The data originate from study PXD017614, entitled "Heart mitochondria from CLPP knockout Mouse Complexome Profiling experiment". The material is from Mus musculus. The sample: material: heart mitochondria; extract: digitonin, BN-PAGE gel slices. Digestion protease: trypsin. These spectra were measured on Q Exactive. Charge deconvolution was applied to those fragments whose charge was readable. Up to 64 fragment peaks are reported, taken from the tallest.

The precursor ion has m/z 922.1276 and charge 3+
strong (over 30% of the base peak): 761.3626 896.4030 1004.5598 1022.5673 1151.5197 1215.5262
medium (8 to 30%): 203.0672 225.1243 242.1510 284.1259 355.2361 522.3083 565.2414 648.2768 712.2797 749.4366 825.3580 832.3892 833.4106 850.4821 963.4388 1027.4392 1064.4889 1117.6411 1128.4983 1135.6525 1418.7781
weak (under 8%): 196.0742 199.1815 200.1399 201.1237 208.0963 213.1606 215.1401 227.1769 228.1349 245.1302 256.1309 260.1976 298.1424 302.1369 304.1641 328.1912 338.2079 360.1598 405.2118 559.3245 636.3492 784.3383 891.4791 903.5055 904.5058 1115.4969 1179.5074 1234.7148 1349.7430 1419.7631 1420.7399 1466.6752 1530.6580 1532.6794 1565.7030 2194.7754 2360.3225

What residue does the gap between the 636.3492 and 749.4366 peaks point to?
The difference is 113.0874, which corresponds to leucine or isoleucine (L/I), residue mass 113.0841.

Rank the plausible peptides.
#1 LGTLHGGLTATLVDSISTMALM[Oxidation]C[Carbamidomethyl]TER, probability 98%

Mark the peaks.
201.1237 int SI
203.0672 int DS
213.1606 int LV
215.1401 int TL
228.1349 int GGL
284.1259 int VDS-H2O
302.1369 int VDS
304.1641 y2
405.2118 y3
522.3083 b5
559.3245 b12-H2O++
565.2414 y4
636.3492 b7
648.2768 y5-CH4SO
712.2797 y5
749.4366 b8
761.3626 y6-CH4SO
825.3580 y6
850.4821 b9
896.4030 y7
903.5055 b10-H2O
904.5058 b10-H2O iso1
963.4388 y8-CH4SO
1004.5598 b11-H2O
1022.5673 b11
1027.4392 y8
1064.4889 y9-CH4SO
1117.6411 b12-H2O
1128.4983 y9
1135.6525 b12
1151.5197 y10-CH4SO
1215.5262 y10
1234.7148 b13
1349.7430 b14
1418.7781 b15-H2O
1466.6752 y13-CH4SO
1530.6580 y13

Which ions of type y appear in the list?
y2, y3, y4, y5, y6, y7, y8, y9, y10 and y13.

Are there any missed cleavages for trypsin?
Missed cleavages: none.